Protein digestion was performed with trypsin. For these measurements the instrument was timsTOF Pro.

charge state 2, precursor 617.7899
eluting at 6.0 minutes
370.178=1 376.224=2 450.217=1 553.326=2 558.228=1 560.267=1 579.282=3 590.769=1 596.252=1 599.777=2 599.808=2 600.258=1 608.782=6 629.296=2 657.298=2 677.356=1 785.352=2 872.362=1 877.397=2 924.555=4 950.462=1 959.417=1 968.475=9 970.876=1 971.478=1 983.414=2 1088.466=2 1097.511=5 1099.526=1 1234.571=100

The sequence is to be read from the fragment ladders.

A precursor at m/z 617.7899 with charge 2+ means a neutral mass of 1233.565 Da.

The y ions, taken from the C-terminus, build up from water plus a proton (19.018):
y? 450.217: +431.199 = a gap (residues unknown)
y? 677.356: +227.139 = a gap that could be A + R, or L/I + N, or Q + V
y? 968.475: +291.119 = a gap that could be Q + Y
y? 1097.511: +129.036 = E
Subtract the last y ion from the whole peptide (MH+): 137.06 = H

The b ladder begins at 1.007 (a proton) and is read from the N-terminus:
b? 558.228: +557.221 = a gap (residues unknown)
b? 657.298: +99.070 = V
b? 785.352: +128.054 = Q
b? 959.417: +174.065 = maybe S + S
b? 1088.466: +129.049 = E
Taking water and the last b ion from MH+ leaves 128.10 = K

So far the sequence reads HE{291.119}VQ{174.065}EK, with masses in place of the unread parts.

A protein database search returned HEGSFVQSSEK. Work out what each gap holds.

GSF weighs 291.122, for the gap of 291.119.
SS weighs 174.064, for the gap of 174.065.
Peptide mass: 1233.563 Da (calculated).

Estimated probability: 99%
Marked peaks: 1234.571 (p), 968.475 (y9), 608.782 (p-18(2+)), 1097.511 (y10), 785.352 (b7), 1088.466 (b10), 657.298 (b6), 450.217 (y4), 677.356 (y6), 959.417 (b9), 558.228 (b5), 950.462 (y9-18), 560.267 (y5-18)